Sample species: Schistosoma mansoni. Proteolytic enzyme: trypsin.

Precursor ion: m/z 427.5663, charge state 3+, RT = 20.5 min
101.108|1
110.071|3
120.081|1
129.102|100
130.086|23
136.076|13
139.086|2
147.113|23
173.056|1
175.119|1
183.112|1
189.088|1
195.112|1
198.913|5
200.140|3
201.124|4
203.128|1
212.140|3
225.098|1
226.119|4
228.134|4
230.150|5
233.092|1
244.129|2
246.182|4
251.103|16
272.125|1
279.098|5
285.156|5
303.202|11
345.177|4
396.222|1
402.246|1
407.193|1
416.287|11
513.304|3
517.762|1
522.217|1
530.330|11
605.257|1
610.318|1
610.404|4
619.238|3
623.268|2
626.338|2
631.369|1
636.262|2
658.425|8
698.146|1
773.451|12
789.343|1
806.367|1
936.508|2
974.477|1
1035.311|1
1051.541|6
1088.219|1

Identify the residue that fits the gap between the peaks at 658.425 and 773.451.
Between the peaks lies a gap of 115.026, matching aspartate (D), for which the residue mass is 115.027.

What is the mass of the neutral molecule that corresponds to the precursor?
Neutral mass = 3 × (m/z − 1.00728) = 1279.677 Da.

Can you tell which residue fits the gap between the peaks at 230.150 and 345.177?
gap=115.027; residue=aspartate (D); residue mass=115.027

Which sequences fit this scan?
1. TKDYDKNLGVK, 99%

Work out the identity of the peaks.
101.11 [K immonium] | 129.10 [y1-H2O] | 130.09 [y1-NH3] | 136.08 [Y immonium] | 147.11 [y1] | 200.14 [internal-NL-CO] | 212.14 [b2-H2O] | 228.13 [internal-NL] | 230.15 [b2] | 244.13 [internal-KD] | 246.18 [y2] | 251.10 [internal-DY-CO] | 279.10 [internal-DY] | 285.16 [internal-NLG] | 303.20 [y3] | 345.18 [b3] | 407.19 [internal-KDY] | 416.29 [y4] | 513.30 [y5-NH3] | 517.76 [y9-NH3++] | 522.22 [internal-KDYD] | 530.33 [y5] | 605.26 [b5-H2O] | 623.27 [b5] | 658.43 [y6] | 773.45 [y7] | 936.51 [y8] | 1051.54 [y9]

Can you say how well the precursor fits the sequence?
Against the calculated m/z of 427.5663, the error is -0.1 ppm.

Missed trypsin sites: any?
The number of missed sites is 2: after K2 and K6.

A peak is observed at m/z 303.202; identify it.
m/z 303.202 = y3; the last 3 residues (GVK), charge 1+.

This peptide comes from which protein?
Secretory peptide (G4VEZ6), residues 25 to 35.